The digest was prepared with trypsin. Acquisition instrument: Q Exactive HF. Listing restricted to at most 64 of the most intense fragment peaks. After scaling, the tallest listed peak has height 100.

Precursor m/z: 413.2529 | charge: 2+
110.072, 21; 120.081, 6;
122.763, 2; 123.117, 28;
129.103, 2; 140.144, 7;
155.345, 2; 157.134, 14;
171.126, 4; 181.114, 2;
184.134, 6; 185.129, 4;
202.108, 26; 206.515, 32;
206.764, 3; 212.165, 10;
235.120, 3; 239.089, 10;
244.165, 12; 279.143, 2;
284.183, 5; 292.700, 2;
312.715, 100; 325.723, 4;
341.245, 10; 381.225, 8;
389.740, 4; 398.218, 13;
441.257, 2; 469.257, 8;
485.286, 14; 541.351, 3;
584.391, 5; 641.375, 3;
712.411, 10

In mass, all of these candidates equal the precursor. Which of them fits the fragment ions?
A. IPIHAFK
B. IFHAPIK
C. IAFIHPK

C = IAFIHPK.

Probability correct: 0.95
Annotated peaks: immonium H = 110.072, immonium F = 120.081, y1-H2O = 129.103, a2 = 157.134, b2 = 185.129, y2 = 244.165, y3 = 381.225, y5 = 641.375, y6 = 712.411